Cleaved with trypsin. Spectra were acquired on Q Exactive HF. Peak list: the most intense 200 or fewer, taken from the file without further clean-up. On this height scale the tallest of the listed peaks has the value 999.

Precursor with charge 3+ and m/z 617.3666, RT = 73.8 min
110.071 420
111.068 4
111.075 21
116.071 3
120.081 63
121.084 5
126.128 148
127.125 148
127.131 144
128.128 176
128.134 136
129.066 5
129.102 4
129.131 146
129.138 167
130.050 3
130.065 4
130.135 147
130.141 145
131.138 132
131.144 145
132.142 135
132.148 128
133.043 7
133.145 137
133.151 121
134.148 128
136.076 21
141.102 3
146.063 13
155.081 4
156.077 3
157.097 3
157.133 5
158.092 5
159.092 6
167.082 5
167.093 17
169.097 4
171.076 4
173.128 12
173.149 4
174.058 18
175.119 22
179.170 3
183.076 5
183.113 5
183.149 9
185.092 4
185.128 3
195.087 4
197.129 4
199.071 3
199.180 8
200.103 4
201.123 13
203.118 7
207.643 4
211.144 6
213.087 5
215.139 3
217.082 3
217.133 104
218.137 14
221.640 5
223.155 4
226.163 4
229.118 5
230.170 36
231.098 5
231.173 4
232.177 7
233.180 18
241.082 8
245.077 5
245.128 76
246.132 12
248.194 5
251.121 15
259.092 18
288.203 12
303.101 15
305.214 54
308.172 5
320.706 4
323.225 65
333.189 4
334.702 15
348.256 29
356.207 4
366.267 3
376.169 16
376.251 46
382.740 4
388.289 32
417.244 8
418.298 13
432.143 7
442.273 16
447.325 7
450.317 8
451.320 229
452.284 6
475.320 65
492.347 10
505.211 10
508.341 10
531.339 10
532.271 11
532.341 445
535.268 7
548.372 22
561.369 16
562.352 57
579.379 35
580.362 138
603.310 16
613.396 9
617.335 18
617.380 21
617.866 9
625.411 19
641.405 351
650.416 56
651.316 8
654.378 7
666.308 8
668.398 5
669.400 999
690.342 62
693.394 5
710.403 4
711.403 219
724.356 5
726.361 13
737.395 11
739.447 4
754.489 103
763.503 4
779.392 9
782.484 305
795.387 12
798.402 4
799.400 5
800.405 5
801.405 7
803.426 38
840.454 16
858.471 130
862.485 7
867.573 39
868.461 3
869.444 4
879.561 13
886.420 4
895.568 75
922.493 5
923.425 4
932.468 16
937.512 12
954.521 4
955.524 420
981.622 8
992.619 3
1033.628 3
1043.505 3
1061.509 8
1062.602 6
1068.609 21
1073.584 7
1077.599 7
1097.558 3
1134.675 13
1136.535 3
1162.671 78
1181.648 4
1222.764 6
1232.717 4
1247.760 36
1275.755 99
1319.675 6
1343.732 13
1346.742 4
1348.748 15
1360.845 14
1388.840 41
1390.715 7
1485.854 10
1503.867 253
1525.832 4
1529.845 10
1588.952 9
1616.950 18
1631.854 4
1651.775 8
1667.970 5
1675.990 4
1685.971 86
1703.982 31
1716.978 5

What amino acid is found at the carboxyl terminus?
K, that is, lysine.

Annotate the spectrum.
110.071 [imm H] | 111.075 [imm H 13C] | 120.081 [imm F] | 121.084 [imm F 13C] | 126.128 [reporter ion] | 127.125 [reporter ion] | 127.131 [reporter ion] | 128.128 [reporter ion] | 128.134 [reporter ion] | 129.102 [VG-CO internal] | 129.131 [reporter ion] | 129.138 [reporter ion] | 130.135 [reporter ion] | 130.141 [reporter ion] | 131.138 [reporter ion] | 131.144 [reporter ion] | 132.142 [reporter ion] | 132.148 [reporter ion] | 133.145 [reporter ion] | 133.151 [reporter ion] | 134.148 [reporter ion] | 157.097 [VG internal] | 167.093 [GH-CO internal] | 183.149 [IP-CO internal] | 195.087 [GH internal] | 211.144 [IP internal] | 217.133 [PF-CO internal] | 218.137 [PF-CO internal 13C] | 226.163 [y1++] | 245.128 [PF internal] | 246.132 [PF internal 13C] | 305.214 [tag ion] | 308.172 [GHL internal] | 348.256 [a1] | 356.207 [y3++] | 376.169 [PFM internal] | 376.251 [b1] | 382.740 [b5-H2O++] | 447.325 [a2] | 451.320 [y1] | 475.320 [b2] | 505.211 [PFME internal] | 532.341 [b3] | 562.352 [y2-H2O] | 580.362 [y2] | 641.405 [a4] | 669.400 [b4] | 693.394 [y3-H2O] | 711.403 [y3] | 754.489 [a5] | 782.484 [b5] | 840.454 [y4-H2O] | 858.471 [y4] | 867.573 [a6] | 895.568 [b6] | 937.512 [y5-H2O] | 955.524 [y5] | 992.619 [b7] | 1068.609 [y6]

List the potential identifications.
{"(tmtpro)-AVGHLIPFMEK(tmtpro)": "confident"}

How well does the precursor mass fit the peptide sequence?
Using the theoretical m/z of 617.3666, one obtains an error of -0.1 ppm.

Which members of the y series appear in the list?
y1, y2, y3, y4, y5 and y6.